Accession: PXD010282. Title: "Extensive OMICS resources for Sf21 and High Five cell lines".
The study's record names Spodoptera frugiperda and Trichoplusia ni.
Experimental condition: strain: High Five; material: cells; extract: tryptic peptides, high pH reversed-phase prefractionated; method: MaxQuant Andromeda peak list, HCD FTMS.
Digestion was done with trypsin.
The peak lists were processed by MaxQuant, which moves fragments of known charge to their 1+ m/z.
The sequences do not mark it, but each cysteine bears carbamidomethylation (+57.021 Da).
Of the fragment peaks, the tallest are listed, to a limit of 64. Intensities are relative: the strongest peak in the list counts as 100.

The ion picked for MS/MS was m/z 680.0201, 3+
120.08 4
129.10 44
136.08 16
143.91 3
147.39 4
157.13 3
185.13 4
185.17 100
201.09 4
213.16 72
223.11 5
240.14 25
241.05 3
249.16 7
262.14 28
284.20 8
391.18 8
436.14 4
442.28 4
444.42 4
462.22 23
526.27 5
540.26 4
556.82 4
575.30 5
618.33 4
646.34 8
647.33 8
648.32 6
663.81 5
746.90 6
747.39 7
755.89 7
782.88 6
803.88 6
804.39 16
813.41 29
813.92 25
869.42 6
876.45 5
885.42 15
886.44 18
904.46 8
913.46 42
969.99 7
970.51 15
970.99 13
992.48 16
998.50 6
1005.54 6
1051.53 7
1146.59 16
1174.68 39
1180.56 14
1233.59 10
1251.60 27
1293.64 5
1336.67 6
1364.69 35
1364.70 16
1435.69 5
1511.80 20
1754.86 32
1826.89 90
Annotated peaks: 157.13 -> internal LA-CO, 185.13 -> internal LA, 185.17 -> a2+, 201.09 -> internal AE, 213.16 -> b2+, 262.14 -> y2+, 284.20 -> b3+, 391.18 -> y3+, 462.22 -> y4+, 575.30 -> y5+, 646.34 -> y6+, 746.90 -> y13-H2O++, 747.39 -> y7+, 755.89 -> y13++, 813.41 -> y14++, 869.42 -> y15-NH3++, 885.42 -> b8+, 904.46 -> y16-H2O++, 913.46 -> y16++, 969.99 -> y17++, 1364.70 -> y12-NH3+, 1754.86 -> y15+
Suggested sequence: VLAEN(+0.98)EIDRHLTAIAEKD [almost certain]
PTMs: deamidation on N5 | Formula: C87H144N24O32 | Precursor mass error: +0.3 ppm | From protein: Proteasome subunit alpha type (LOC113498313, A0A7E5W0F4) | Organism: Trichoplusia ni